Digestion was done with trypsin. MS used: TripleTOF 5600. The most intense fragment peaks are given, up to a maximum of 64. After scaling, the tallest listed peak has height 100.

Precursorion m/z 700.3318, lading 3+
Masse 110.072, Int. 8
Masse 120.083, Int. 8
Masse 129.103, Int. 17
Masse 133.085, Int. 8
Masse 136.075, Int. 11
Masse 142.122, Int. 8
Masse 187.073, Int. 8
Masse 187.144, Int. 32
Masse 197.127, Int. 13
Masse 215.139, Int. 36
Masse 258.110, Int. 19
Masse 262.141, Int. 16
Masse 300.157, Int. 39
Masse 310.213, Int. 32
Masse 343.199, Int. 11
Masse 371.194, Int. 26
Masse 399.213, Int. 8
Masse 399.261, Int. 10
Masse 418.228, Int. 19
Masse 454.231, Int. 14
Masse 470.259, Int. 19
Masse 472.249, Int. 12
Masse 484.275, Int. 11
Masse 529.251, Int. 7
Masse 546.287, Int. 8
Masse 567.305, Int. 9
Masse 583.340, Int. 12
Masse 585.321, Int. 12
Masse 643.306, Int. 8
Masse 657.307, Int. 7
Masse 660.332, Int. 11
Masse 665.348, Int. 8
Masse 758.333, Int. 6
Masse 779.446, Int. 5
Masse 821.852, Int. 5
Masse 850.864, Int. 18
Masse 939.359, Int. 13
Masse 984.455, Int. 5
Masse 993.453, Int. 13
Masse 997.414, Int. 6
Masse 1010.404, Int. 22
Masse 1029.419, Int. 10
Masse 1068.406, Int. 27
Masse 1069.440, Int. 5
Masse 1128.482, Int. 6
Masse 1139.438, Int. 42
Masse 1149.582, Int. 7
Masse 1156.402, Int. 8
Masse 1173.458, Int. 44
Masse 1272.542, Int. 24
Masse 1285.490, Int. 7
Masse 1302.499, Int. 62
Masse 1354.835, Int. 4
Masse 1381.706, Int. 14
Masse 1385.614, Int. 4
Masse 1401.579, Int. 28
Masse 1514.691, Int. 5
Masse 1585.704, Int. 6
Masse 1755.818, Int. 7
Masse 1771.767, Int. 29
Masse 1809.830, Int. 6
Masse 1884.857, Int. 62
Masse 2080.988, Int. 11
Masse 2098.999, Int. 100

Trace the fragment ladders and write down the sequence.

The neutral mass calculated from the precursor m/z 700.3318 and charge 3+ is 2097.974 Da.

y ladder as read from the C-terminus, with water plus a proton (19.018) as the base:
y2 262.141: +243.123 = perhaps D + K, or R + S (order unknown)
y 418.228: +156.087 = perhaps R, or G + V (order unknown)
y 546.287: +128.059 = Q
y 660.332: +114.045 = N
y 1068.406: +408.074 = C(+305.07)
y 1139.438: +71.032 = A
y 1302.499: +163.061 = Y
y 1401.579: +99.080 = V
y 1585.704: +184.125 = perhaps A + L/I (order unknown)
y 1771.767: +186.063 = perhaps W, or A + D, or E + G (order unknown)
y 1884.857: +113.090 = L/I
Beyond the last y ion, up to the whole peptide (MH+): 214.12 = perhaps L/I + T (order unknown)

The b series is read from the N-terminus and starts from a proton (1.007):
b2 215.139: +214.132 = perhaps L/I + T (order unknown)
b4 399.261: +184.122 = perhaps A + L/I (order unknown)
b 585.321: +186.060 = perhaps W, or A + D, or E + G (order unknown)

Between the cleavages of b 399.261 and y 1771.767, by the precursor mass: 71.04 = A
Between the cleavages of b 399.261 and y 1585.704, by the precursor mass: 115.02 = D
Between the cleavages of b 585.321 and y 1585.704, by the precursor mass: 71.04 = A
Between the cleavages of b 585.321 and y 1401.579, by the precursor mass: 113.09 = L/I

From these steps alone: [214.132 Da]LADALVYAC[Glutathione]NQ[156.087 Da][243.123 Da]. Mass does not tell L from I, so L stands for either.

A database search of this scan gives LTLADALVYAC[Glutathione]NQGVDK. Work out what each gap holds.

LT accounts for the 214.132 gap (calc. 214.132).
GV accounts for the 156.087 gap (calc. 156.090).
DK accounts for the 243.123 gap (calc. 243.122).
Calculated mass 2097.971 Da; observed 2097.974 Da.

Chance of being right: 0.90
Peak identities:
129.103	y1-H2O
136.075	imm Y
187.073	internal AD
187.144	a2
197.127	b2-H2O
215.139	b2
258.110	internal ADA
262.141	y2
300.157	internal LAD
310.213	b3-H2O
343.199	y3-H2O
371.194	internal LADA
399.261	b4
418.228	y4
546.287	y5
567.305	b6-H2O
585.321	b6
643.306	y6-NH3
660.332	y6
850.864	y13++
984.455	y16-H2O++
993.453	y16++
1068.406	y7
1139.438	y8
1285.490	y9-NH3
1302.499	y9
1401.579	y10
1514.691	y11
1585.704	y12
1771.767	y14
1884.857	y15